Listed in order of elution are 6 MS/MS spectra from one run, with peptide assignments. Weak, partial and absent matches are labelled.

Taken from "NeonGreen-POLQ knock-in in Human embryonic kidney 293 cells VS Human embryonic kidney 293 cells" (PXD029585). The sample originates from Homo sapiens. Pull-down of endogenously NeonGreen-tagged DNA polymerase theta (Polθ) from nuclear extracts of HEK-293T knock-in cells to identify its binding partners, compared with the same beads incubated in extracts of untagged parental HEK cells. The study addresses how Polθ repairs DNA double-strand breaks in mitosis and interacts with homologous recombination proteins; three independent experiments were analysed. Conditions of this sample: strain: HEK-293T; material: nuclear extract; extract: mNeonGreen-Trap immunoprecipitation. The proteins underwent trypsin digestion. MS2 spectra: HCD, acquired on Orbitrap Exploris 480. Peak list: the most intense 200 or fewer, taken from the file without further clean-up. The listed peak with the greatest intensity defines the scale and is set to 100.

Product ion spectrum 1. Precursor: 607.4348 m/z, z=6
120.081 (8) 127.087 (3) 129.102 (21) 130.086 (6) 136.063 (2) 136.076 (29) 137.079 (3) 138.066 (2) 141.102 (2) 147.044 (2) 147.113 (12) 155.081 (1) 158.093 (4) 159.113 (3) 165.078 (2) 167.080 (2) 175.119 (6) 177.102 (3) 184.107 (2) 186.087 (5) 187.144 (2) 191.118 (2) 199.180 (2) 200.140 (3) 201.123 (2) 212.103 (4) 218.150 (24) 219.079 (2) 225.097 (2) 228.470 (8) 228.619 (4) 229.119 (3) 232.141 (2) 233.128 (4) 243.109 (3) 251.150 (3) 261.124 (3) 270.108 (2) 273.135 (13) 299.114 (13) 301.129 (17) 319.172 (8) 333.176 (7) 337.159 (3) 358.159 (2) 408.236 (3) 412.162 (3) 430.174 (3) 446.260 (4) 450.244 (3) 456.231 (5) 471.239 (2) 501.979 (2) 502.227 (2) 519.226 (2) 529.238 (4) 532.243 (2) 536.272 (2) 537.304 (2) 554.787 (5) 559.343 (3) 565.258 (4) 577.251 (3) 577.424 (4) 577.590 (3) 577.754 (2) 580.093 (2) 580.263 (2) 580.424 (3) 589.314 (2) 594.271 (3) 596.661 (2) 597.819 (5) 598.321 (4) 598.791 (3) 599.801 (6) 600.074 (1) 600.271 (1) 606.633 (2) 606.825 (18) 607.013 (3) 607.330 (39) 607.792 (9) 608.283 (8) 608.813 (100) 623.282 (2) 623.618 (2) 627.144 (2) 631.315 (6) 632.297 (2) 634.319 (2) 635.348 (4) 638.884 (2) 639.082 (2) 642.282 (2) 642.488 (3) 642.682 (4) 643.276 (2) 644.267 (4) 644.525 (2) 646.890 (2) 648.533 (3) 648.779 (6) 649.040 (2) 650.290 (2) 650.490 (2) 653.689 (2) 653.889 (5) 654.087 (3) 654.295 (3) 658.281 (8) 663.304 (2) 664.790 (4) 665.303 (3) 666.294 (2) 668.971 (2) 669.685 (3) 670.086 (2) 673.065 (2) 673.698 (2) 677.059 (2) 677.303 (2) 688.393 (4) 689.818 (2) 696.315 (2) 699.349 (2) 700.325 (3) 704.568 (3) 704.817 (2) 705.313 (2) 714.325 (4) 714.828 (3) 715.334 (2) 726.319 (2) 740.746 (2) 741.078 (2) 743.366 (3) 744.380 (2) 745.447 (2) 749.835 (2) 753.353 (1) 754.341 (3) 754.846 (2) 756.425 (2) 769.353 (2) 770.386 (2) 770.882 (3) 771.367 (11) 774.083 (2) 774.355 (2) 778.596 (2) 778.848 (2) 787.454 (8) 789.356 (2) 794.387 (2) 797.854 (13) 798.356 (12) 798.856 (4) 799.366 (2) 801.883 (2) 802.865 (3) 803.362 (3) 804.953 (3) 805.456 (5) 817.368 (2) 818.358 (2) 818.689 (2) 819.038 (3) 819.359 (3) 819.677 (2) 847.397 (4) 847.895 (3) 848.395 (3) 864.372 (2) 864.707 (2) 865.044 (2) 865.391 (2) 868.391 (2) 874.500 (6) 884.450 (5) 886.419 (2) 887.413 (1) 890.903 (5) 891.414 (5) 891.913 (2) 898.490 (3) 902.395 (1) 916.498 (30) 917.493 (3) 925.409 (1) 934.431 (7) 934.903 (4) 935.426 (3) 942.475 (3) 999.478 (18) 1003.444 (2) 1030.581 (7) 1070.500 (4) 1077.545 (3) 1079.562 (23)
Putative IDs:
- YPNGPDYQLHNYGDHSSVSEQFRDSASMHSGR at M+1, probability 0.75
- YPNGPDYQLHN(+0.98)YGDHSSVSEQFRDSASMHSGR, probability 0.05
- another sequence or form, probability 0.20
The extra dalton could be deamidation or an isotope peak.
Assignments for the first candidate:
| m/z | ion |
|---|---|
| 120.081 | immonium F |
| 136.076 | immonium Y |
| 137.079 | immonium Y isotope |
| 158.093 | y1-NH3 |
| 175.119 | y1 |
| 228.619 | y4^2 |
| 232.141 | y2 |
| 233.128 | a2 |
| 243.109 | b2-H2O |
| 261.124 | b2 |
| 270.108 | int GPD |
| 319.172 | y3 |
| 456.231 | y4 |
| 529.238 | b5 |
| 532.243 | y14^3 |
| 565.258 | y15^3 |
| 580.093 | y31^6 |
| 580.263 | y31^6 isotope |
| 594.271 | y16^3 |
| 623.282 | y17^3 |
| 623.618 | y17^3 isotope |
| 644.267 | b6 |
| 650.290 | b11^2 |
| 668.971 | y18^3 |
| 689.818 | y12^2 |
| 726.319 | y20^3 |
| 754.341 | y13^2 |
| 754.846 | y13^2 isotope |
| 797.854 | y14^2 |
| 798.356 | y14^2 isotope |
| 798.856 | y14^2 2nd isotope |
| 847.397 | y15^2 |
| 847.895 | y15^2 isotope |
| 848.395 | y15^2 2nd isotope |
| 864.372 | y23^3 |
| 864.707 | y23^3 isotope |
| 865.044 | y23^3 2nd isotope |
| 890.903 | y16^2 |
| 925.409 | y17-H2O^2 |
| 934.431 | y17^2 |

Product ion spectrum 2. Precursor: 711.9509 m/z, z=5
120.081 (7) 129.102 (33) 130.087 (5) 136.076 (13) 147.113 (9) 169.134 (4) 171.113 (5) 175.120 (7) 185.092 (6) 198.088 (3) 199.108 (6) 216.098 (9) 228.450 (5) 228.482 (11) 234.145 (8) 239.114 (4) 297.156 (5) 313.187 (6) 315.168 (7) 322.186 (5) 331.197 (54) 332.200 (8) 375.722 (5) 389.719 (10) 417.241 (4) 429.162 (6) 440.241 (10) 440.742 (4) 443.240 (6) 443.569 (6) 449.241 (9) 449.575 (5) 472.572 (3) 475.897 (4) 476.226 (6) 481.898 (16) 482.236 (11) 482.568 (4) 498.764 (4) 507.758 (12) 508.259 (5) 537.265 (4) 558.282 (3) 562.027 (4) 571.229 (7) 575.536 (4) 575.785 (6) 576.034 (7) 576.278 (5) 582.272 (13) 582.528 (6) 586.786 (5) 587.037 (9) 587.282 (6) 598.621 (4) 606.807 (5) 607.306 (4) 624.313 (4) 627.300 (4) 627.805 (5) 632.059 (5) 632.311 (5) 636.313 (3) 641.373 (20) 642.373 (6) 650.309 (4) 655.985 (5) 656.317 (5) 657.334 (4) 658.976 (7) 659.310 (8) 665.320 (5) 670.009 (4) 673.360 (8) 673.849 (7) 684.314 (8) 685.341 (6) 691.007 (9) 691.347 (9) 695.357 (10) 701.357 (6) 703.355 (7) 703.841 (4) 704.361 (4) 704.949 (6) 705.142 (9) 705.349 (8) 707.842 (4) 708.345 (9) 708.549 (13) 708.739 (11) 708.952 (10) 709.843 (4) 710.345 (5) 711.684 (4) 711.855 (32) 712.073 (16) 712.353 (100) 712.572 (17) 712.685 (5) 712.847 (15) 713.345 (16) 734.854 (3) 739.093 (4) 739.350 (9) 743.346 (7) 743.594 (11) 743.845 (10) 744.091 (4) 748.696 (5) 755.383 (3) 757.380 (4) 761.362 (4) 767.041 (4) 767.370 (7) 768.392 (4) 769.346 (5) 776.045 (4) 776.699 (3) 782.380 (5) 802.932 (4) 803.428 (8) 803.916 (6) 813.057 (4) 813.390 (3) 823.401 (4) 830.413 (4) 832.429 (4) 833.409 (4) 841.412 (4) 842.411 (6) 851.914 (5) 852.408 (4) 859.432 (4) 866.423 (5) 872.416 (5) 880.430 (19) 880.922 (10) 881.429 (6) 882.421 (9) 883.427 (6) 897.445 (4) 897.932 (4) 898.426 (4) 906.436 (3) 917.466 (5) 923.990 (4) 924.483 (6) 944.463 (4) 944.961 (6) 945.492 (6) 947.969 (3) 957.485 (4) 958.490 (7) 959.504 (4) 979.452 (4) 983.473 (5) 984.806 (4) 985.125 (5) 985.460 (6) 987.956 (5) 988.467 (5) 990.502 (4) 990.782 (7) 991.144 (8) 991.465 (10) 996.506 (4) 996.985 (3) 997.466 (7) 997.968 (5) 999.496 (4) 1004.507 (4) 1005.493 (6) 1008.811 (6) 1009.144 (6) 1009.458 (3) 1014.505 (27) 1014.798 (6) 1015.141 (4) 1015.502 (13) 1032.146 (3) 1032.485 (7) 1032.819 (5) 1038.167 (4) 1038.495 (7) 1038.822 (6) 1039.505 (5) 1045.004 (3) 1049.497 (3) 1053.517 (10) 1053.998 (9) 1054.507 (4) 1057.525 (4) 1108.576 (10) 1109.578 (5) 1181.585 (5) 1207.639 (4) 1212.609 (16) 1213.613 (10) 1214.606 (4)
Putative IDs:
- RGLLSNHTGSPRS(+79.97)PSTTYLHTPTPSEDAAIPSK, probability 0.45
- RGLLSNHTGS(+79.97)PRSPSTTYLHTPTPSEDAAIPSK, probability 0.30
- another sequence or form, probability 0.25
Same sequence; the site is what is uncertain.
Assignments for the first candidate:
| m/z | ion |
|---|---|
| 129.102 | y1-H2O |
| 130.087 | y1-NH3 |
| 136.076 | immonium Y |
| 147.113 | y1 |
| 234.145 | y2 |
| 297.156 | int LSN-H2O |
| 313.187 | y3-H2O |
| 315.168 | int LSN |
| 331.197 | y3 |
| 332.200 | y3 isotope |
| 389.719 | b7^2 |
| 429.162 | int PSED |
| 440.241 | b8^2 |
| 440.742 | b8^2 isotope |
| 481.898 | b13^3 |
| 482.236 | b13^3 isotope |
| 482.568 | b13^3 2nd isotope |
| 507.758 | y10^2 |
| 508.259 | y10^2 isotope |
| 558.282 | y11^2 |
| 606.807 | y12^2 |
| 607.306 | y12^2 isotope |
| 641.373 | b6 |
| 642.373 | b6 isotope |
| 657.334 | y13^2 |
| 673.360 | b13-H3PO4^2 |
| 708.345 | prec-H2O^5 |
| 708.549 | prec-NH3^5 |
| 880.430 | b24^3 |
| 906.436 | b17-H2O^2 |
| 917.466 | y9 |
| 947.969 | b18-H3PO4^2 |
| 987.956 | b18-H2O^2 |
| 996.506 | y10-H2O |
| 999.496 | y19-H2O^2 |
| 1014.505 | y10 |
| 1015.502 | y10 isotope |
| 1045.004 | b19-NH3^2 |
| 1053.517 | b19^2 |
| 1212.609 | y12 |
| 1213.613 | y12 isotope |
| 1214.606 | y12 2nd isotope |

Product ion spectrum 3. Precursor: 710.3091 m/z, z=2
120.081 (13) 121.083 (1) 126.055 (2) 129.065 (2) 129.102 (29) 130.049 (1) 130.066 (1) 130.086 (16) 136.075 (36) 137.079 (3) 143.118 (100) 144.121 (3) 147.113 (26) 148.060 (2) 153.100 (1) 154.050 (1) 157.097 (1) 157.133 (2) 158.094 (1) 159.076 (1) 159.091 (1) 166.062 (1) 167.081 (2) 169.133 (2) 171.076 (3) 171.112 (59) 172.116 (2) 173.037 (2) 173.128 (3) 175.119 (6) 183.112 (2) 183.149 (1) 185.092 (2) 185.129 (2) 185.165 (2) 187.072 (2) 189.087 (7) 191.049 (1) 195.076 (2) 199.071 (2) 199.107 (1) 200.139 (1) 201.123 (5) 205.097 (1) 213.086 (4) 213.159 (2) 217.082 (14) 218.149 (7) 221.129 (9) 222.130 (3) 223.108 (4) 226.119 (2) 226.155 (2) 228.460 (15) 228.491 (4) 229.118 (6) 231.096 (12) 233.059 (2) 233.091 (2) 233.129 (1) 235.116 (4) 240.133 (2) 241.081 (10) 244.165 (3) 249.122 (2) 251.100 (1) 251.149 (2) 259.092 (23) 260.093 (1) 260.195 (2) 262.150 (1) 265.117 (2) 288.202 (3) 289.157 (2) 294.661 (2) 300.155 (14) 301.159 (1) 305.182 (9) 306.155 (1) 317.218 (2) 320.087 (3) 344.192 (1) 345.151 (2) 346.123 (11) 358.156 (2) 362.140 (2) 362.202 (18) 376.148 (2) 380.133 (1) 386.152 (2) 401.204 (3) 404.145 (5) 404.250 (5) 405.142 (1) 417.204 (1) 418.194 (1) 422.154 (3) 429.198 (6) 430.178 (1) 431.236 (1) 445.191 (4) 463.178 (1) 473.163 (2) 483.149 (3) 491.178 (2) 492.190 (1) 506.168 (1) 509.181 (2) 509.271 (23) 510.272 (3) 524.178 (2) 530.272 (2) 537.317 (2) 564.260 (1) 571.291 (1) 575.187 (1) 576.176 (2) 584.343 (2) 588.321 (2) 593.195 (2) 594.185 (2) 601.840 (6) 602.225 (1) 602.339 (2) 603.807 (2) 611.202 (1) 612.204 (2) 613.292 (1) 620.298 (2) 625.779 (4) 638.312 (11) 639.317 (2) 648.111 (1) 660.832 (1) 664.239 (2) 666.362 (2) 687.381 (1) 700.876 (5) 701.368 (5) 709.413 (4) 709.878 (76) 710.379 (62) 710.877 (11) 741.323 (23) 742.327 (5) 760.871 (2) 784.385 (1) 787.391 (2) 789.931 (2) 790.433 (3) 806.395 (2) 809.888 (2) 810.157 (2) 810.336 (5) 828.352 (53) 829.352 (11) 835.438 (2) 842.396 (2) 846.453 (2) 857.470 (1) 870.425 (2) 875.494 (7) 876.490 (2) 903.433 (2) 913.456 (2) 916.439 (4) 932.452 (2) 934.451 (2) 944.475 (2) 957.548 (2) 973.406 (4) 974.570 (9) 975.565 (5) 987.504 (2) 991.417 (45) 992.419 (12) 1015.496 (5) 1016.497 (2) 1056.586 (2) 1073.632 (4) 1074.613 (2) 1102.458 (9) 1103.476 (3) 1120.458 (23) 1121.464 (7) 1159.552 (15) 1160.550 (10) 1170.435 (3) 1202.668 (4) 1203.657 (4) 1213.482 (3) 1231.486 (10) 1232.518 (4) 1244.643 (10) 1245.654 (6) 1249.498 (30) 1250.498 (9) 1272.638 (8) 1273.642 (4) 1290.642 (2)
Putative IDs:
- AVEEYSCEFGSAK, probability 0.99
Assignments:
| m/z | ion |
|---|---|
| 120.081 | immonium F |
| 121.083 | immonium F isotope |
| 129.102 | y1-H2O |
| 130.086 | y1-NH3 |
| 136.075 | immonium Y |
| 137.079 | immonium Y isotope |
| 143.118 | a2 |
| 144.121 | a2 isotope |
| 147.113 | y1 |
| 153.100 | b2-H2O |
| 159.076 | int SA |
| 171.112 | b2 |
| 172.116 | b2 isotope |
| 173.037 | int SC-H2O |
| 191.049 | int SC |
| 200.139 | y2-H2O |
| 201.123 | y2-NH3 |
| 205.097 | int FG |
| 218.149 | y2 |
| 223.108 | int YS-CO |
| 229.118 | int VE |
| 231.096 | int EE-CO |
| 233.059 | int CE |
| 233.091 | int YS-H2O |
| 241.081 | int EE-H2O |
| 251.100 | int YS |
| 259.092 | int EE |
| 260.093 | int EE isotope |
| 300.155 | b3 |
| 301.159 | b3 isotope |
| 305.182 | y3 |
| 344.192 | y4-H2O |
| 362.202 | y4 |
| 401.204 | a4 |
| 404.145 | int EEY-H2O |
| 422.154 | int EEY |
| 429.198 | b4 |
| 509.271 | y5 |
| 510.272 | y5 isotope |
| 620.298 | y6-H2O |
| 638.312 | y6 |
| 639.317 | y6 isotope |
| 741.323 | y7 |
| 742.327 | y7 isotope |
| 810.336 | y8-H2O |
| 828.352 | y8 |
| 829.352 | y8 isotope |
| 973.406 | y9-H2O |
| 991.417 | y9 |
| 992.419 | y9 isotope |
| 1102.458 | y10-H2O |
| 1120.458 | y10 |
| 1121.464 | y10 isotope |
| 1231.486 | y11-H2O |
| 1249.498 | y11 |
| 1250.498 | y11 isotope |

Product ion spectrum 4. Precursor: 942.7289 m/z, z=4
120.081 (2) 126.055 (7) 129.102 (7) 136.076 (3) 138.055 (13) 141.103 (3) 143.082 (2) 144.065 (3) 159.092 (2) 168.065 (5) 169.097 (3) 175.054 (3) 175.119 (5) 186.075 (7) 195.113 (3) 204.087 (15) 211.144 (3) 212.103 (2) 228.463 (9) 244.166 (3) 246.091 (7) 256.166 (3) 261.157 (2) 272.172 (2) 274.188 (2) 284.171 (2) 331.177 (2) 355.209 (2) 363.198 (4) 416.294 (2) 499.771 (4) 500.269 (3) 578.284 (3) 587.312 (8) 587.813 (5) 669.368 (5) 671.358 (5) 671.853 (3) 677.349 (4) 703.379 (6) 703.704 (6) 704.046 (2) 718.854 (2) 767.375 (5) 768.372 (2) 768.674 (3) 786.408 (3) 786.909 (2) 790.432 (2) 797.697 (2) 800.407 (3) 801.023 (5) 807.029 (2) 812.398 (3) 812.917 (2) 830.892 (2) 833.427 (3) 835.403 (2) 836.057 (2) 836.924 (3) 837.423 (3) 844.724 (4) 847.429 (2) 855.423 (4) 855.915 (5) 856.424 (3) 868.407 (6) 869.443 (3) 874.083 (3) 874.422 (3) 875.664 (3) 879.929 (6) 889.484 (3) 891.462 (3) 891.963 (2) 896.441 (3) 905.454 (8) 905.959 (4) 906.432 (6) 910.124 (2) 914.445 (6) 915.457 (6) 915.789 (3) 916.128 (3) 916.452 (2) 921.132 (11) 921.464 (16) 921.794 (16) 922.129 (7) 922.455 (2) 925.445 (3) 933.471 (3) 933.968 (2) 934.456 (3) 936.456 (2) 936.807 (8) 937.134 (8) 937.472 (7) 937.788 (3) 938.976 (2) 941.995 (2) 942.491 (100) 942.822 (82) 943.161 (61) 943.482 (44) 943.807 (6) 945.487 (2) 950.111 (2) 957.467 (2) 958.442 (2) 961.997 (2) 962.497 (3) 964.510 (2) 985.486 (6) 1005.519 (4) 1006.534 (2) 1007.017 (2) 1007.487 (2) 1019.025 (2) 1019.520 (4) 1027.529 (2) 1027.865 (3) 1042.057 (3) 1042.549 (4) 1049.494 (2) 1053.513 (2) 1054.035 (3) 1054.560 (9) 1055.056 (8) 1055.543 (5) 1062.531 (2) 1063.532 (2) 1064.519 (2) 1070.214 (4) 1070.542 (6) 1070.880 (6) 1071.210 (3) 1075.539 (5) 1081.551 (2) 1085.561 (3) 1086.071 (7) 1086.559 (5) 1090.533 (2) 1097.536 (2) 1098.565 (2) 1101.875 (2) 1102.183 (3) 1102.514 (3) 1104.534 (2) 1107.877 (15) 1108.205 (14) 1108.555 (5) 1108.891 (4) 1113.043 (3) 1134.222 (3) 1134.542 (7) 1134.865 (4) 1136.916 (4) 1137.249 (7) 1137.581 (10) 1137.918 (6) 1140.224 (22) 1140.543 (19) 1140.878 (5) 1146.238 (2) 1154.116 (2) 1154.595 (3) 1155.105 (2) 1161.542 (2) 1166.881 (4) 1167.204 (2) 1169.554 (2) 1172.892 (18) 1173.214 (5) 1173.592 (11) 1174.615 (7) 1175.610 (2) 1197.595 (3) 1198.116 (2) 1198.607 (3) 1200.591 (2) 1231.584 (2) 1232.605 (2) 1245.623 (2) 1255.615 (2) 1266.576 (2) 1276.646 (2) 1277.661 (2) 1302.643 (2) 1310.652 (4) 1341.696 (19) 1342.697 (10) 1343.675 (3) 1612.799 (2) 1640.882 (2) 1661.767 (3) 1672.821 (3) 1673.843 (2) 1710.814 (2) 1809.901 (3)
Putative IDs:
- ACALSIEESCRPGDKVPPIKPNAGEESVMNLDKLR at M+1, probability 0.60
- another sequence or form, probability 0.40
Assignments:
| m/z | ion |
|---|---|
| 175.054 | b2 |
| 175.119 | y1 |
| 246.091 | b3 |
| 416.294 | y3 |
| 703.379 | y19^3 |
| 836.924 | y15^2 |
| 837.423 | y15^2 isotope |
| 889.484 | y7 |
| 1054.560 | y19^2 |
| 1055.056 | y19^2 isotope |
| 1070.214 | y29^3 |
| 1070.542 | y29^3 isotope |
| 1070.880 | y29^3 2nd isotope |
| 1071.210 | y29^3 3rd isotope |
| 1136.916 | y31^3 |
| 1137.249 | y31^3 isotope |
| 1137.581 | y31^3 2nd isotope |
| 1137.918 | y31^3 3rd isotope |
| 1174.615 | y32^3 |
| 1672.821 | y15 |

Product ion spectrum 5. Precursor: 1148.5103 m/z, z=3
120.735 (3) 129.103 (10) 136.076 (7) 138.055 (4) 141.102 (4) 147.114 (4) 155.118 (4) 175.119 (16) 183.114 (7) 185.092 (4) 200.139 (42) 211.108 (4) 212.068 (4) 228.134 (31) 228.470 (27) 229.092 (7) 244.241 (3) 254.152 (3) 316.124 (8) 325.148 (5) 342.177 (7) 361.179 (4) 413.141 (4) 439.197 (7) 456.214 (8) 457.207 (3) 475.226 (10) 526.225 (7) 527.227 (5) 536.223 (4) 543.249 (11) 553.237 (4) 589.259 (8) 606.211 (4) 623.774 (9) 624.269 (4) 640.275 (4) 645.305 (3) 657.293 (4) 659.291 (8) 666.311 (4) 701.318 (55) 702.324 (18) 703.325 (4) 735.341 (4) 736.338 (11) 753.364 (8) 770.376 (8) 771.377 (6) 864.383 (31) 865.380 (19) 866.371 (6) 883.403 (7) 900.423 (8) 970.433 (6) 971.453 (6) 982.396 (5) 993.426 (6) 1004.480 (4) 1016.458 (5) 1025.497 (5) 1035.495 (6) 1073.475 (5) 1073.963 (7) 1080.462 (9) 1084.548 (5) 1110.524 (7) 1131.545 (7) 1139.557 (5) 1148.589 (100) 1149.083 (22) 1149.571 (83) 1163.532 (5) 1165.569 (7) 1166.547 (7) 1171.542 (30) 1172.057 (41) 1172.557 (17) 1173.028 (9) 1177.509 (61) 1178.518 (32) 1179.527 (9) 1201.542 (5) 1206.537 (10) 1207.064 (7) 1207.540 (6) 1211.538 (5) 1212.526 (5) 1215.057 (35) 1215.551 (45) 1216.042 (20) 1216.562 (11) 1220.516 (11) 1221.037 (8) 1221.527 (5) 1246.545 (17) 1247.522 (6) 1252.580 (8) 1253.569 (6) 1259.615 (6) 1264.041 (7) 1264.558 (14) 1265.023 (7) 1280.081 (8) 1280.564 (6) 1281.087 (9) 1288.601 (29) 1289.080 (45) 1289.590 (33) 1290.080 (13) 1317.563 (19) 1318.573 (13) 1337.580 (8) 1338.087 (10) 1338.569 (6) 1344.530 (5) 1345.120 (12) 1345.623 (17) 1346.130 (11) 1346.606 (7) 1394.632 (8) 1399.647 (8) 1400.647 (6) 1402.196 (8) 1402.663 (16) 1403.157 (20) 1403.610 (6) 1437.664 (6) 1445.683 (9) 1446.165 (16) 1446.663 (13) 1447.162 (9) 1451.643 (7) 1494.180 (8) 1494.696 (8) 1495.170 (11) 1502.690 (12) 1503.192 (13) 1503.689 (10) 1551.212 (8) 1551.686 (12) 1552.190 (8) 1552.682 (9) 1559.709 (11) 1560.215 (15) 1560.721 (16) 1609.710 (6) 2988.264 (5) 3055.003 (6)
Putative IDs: unknown

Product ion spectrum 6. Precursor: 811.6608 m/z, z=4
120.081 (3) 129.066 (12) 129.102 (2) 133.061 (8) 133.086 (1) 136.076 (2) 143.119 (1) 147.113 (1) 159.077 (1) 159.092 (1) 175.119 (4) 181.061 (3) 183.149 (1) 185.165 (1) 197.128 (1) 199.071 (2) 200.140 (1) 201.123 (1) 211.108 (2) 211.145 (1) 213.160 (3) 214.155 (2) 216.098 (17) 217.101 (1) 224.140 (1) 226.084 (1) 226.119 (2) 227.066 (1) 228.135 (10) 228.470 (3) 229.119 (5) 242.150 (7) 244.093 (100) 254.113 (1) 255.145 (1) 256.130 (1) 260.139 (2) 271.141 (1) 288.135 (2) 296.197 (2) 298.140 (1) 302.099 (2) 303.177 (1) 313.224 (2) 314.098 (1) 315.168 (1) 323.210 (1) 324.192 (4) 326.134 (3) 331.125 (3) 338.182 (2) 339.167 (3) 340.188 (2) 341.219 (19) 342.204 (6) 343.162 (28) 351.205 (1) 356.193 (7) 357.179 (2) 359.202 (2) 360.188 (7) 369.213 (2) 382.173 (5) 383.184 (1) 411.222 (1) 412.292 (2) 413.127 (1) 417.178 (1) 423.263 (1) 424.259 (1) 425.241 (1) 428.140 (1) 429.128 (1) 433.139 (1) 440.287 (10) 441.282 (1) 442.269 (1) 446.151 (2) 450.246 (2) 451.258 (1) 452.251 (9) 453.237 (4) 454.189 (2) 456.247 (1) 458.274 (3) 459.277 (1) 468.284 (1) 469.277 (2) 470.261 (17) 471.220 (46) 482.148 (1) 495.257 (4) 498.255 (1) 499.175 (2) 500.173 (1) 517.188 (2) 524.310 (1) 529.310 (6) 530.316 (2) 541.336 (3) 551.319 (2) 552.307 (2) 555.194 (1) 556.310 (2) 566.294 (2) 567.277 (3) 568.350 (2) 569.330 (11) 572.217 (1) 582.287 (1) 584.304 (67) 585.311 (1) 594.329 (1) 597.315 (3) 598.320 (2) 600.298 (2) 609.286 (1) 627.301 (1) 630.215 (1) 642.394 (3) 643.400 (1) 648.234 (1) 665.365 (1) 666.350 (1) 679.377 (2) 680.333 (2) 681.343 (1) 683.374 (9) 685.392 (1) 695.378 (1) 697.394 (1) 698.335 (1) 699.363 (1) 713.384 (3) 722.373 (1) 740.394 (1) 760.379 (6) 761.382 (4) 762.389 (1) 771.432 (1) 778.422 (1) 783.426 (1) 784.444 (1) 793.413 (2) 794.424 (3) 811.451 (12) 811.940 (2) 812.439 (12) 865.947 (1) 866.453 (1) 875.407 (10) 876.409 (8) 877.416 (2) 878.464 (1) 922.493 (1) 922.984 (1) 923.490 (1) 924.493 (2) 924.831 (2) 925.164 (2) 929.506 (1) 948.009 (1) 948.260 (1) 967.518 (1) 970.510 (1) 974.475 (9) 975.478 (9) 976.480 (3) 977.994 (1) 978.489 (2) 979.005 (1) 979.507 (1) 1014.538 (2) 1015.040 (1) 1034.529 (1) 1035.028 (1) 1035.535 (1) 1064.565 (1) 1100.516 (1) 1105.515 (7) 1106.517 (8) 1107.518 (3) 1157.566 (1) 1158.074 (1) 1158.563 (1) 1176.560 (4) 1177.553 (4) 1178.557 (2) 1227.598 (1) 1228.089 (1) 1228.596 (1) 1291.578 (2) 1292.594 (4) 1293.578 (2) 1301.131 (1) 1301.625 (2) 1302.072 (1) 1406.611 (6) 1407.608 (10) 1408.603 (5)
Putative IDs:
- TWELSLYELHRTPQEAIMDGTEIAVSPR at M+1, probability 0.65
- another sequence or form, probability 0.35
Assignments:
| m/z | ion |
|---|---|
| 136.076 | immonium Y |
| 159.092 | immonium W |
| 175.119 | y1 |
| 255.145 | y2-NH3 |
| 260.139 | a2 |
| 288.135 | b2 |
| 359.202 | y3 |
| 417.178 | b3 |
| 456.247 | y9-H2O^2 |
| 458.274 | y4 |
| 459.277 | y4 isotope |
| 529.310 | y5 |
| 530.316 | y5 isotope |
| 642.394 | y6 |
| 643.400 | y6 isotope |
| 771.432 | y7 |
| 929.506 | y9 |
| 977.994 | b16^2 |
| 978.489 | b16^2 isotope |
| 1034.529 | b17^2 |
| 1035.028 | b17^2 isotope |
| 1035.535 | b17^2 2nd isotope |
| 1157.566 | b19^2 |
| 1158.074 | b19^2 isotope |
| 1177.553 | b20-NH3^2 |
| 1227.598 | b21-H2O^2 |
| 1301.131 | b22^2 |
| 1301.625 | b22^2 isotope |